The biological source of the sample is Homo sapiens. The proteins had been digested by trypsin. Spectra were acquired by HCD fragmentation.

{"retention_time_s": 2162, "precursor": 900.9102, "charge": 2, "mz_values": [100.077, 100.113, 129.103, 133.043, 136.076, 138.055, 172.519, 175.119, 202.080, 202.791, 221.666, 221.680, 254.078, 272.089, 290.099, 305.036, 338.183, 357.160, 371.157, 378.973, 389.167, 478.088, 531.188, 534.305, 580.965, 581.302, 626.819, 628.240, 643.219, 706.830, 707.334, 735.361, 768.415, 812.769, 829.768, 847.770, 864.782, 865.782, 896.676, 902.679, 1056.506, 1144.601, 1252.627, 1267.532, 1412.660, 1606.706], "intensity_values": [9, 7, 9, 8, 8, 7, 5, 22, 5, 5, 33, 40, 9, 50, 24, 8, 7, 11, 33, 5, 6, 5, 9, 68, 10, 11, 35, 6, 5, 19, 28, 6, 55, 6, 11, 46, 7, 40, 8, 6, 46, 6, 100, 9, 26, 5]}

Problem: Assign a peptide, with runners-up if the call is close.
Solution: {"DSSVC(cam)PVC(cam)QPHPVYR": "secure, 99%"}

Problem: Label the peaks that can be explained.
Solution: y1 at 175.119, y2 at 338.183, y4 at 534.305, y6 at 768.415, y8 at 1056.506, y10 at 1252.627, y10^2 at 626.819, y11 at 1412.660, y11^2 at 706.830, b3 at 290.099, b4 at 389.167, b11 at 1267.532, b3-18 at 272.089, b4-18 at 371.157, b5-18 at 531.188, b6-18 at 628.240, internal VC(cam)P at 357.160, immonium C(cam) at 133.043, immonium Y at 136.076, y11^2 iso1 at 707.334

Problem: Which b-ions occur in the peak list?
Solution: b3, b4 and b11.

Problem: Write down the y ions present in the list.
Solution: y1, y2, y4, y6, y8, y10 and y11.